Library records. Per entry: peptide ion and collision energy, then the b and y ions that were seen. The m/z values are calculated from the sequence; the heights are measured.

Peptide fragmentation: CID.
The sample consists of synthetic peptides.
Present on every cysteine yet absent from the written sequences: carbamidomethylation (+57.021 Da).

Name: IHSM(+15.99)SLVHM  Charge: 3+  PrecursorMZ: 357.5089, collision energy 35
150.06	17	y1
243.11	6	b4++
286.63	11	b5++
287.12	6	y2
343.17	44	b6++
386.19	100	y3
461.23	6	b8++
479.22	6	y8++
499.27	6	y4
572.25	11	b5

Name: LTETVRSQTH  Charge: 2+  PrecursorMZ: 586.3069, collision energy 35
215.14	6	b2
257.12	14	y2
314.66	5	y5++
344.18	2	b3
385.18	6	y3
414.72	17	y7++
445.23	4	b4
458.25	2	b8++
472.22	14	y4
479.24	59	y8++
508.77	4	b9++
529.76	76	y9++
544.30	2	b5
628.32	32	y5
700.40	18	b6
727.38	23	y6
787.43	6	b7
828.43	36	y7
915.49	38	b8
957.47	38	y8
1016.54	100	b9
1058.52	5	y9

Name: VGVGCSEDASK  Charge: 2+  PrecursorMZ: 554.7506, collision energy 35
234.14	4	y2
256.17	7	b3
305.18	10	y3
313.19	4	b4
398.66	8	y7++
420.21	8	y4
427.17	3	y8++
473.22	5	b5
476.71	55	y9++
505.22	18	y10++
549.25	2	y5
636.28	30	y6
689.29	2	b7
796.31	25	y7
804.32	9	b8
853.34	100	y8
875.36	3	b9
952.40	10	y9
962.39	2	b10
1009.43	16	y10

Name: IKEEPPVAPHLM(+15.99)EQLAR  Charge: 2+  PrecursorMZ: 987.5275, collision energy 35
371.23	2	b3
487.30	3	y4
500.27	7	b4
555.79	2	y9++
591.31	1	y10++
597.32	2	b5
606.34	2	b11++
616.34	3	y5
640.84	2	y11++
679.86	1	b12++
689.37	4	y12++
737.90	100	y13++
744.38	2	b13++
763.38	6	y6
793.45	29	b7
802.42	6	y14++
808.41	2	b14++
864.48	35	b8
866.94	13	y15++
876.46	4	y7
900.47	2	b16++
930.99	8	y16++
961.54	3	b9
1013.52	3	y8
1098.59	2	b10
1110.57	57	y9
1181.61	25	y10
1211.68	5	b11
1280.68	2	y11
1358.71	1	b12
1377.73	12	y12
1474.78	44	y13
1487.76	3	b13
1603.83	2	y14
1615.81	1	b14
1728.90	1	b15
1732.87	1	y15
1799.94	4	b16

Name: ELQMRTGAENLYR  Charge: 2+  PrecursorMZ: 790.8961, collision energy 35
338.18	7	y2
371.19	4	b3
451.27	4	y3
540.28	7	y9++
565.31	47	y4
605.80	7	y10++
622.31	2	b11++
658.33	13	b5
669.83	2	y11++
694.35	11	y5
726.37	100	y12++
759.38	18	b6
765.39	9	y6
822.41	27	y7
887.44	7	b8
923.46	47	y8
1016.48	38	b9
1130.53	9	b10
1243.61	11	b11
1406.67	22	b12

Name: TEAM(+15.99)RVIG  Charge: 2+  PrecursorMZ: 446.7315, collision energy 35
189.12	13	y2
231.10	28	b2
288.19	2	y3
302.13	5	b3
331.69	5	y6++
352.67	33	b6++
409.22	100	b7++
591.33	7	y5
605.27	5	b5
662.37	57	y6
704.34	41	b6

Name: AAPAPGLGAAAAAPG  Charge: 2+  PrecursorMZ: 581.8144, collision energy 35
240.13	9	b3
244.13	41	y3
311.17	30	b4
315.17	19	y4
386.20	6	y5
457.24	12	y6
465.25	2	b6
528.28	6	y7
635.35	3	b8
698.38	1	y9
706.39	13	b9
777.43	13	b10
848.46	30	b11
852.46	100	y11
919.50	62	b12

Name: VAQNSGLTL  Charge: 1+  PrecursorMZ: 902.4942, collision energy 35
299.17	1	b3
413.21	10	b4
490.29	4	y5
500.25	15	b5
557.27	10	b6
604.33	20	y6
670.35	100	b7
732.39	35	y7
771.40	92	b8
803.43	4	y8

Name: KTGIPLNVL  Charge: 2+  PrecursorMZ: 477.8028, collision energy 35
230.15	2	b2
231.17	7	y2
345.21	2	y3
362.72	7	b7++
400.26	100	b4
412.26	75	b8++
497.31	1	b5
555.35	87	y5
610.39	5	b6
724.44	25	b7
725.46	10	y7
823.50	35	b8

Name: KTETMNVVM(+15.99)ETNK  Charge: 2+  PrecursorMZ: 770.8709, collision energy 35
230.15	6	b2
261.16	11	y2
359.19	8	b3
362.20	22	y3
460.24	6	b4
491.25	22	y4
590.27	3	b10++
591.28	25	b5
638.28	53	y5
640.80	3	b11++
656.30	8	y11++
697.82	53	b12++
705.32	17	b6
706.82	33	y12++
737.35	100	y6
804.39	61	b7
836.42	19	y7
903.46	61	b8
950.46	75	y8
1050.50	25	b9
1081.50	33	y9
1179.54	25	b10
1182.55	53	y10
1280.59	22	b11
1311.59	47	y11
1394.63	33	b12
1412.64	75	y12

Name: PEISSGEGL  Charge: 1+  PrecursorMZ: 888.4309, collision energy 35
318.17	2	y3
340.19	25	b3
375.19	4	y4
427.22	20	b4
462.22	14	y5
514.25	13	b5
549.25	38	y6
571.27	6	b6
662.34	29	y7
700.31	100	b7
757.34	37	b8
791.38	2	y8

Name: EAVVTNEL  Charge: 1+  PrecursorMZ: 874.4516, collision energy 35
261.14	1	y2
300.16	2	b3
375.19	5	y3
399.22	7	b4
476.24	30	y4
500.27	9	b5
575.30	29	y5
614.31	17	b6
674.37	10	y6
743.36	100	b7

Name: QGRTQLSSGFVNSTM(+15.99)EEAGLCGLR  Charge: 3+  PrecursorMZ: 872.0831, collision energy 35
253.13	2	y4++
286.15	2	b5++
288.20	5	y2
309.67	2	y5++
338.18	3	y6++
342.19	3	b3
345.22	16	y3
386.21	2	b7++
429.73	3	b8++
438.22	3	y8++
443.24	3	b4
458.24	3	b9++
505.26	61	y4
531.77	16	b10++
571.29	11	b5
576.26	10	y10++
581.30	18	b11++
618.34	31	y5
626.79	18	y11++
638.33	31	b12++
670.30	15	y12++
675.36	100	y6
681.84	16	b13++
684.38	21	b6
727.32	34	y13++
732.37	20	b14++
746.40	62	y7
771.41	21	b7
776.86	18	y14++
805.88	23	b15++
850.39	89	y15++
858.44	36	b8
875.44	5	y8
878.90	3	y16++
915.46	21	b9
922.42	21	y17++
934.93	39	b17++
965.94	18	y18++
970.44	51	b18++
998.96	23	b19++
1004.48	43	y9
1022.48	13	y19++
1055.50	43	b20++
1062.53	31	b10
1086.51	20	y20++
1135.51	31	b21++
1137.03	10	y21++
1151.52	34	y10
1161.60	28	b11
1164.02	13	b22++
1220.57	36	b23++
1243.59	10	y23++
1252.57	18	y11
1275.64	20	b12
1339.60	20	y12
1362.68	5	b13
1453.64	18	y13
1463.72	3	b14
1552.71	3	y14

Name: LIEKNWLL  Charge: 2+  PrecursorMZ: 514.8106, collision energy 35
227.18	20	b2
242.66	6	b4++
245.19	6	y2
299.68	2	b5++
356.22	5	b3
392.72	8	b6++
401.73	5	y6++
431.27	2	y3
449.26	100	b7++
458.27	18	y7++
484.31	6	b4
545.31	3	y4
598.36	2	b5
673.40	6	y5
784.44	20	b6
802.45	54	y6
897.52	35	b7
915.53	3	y7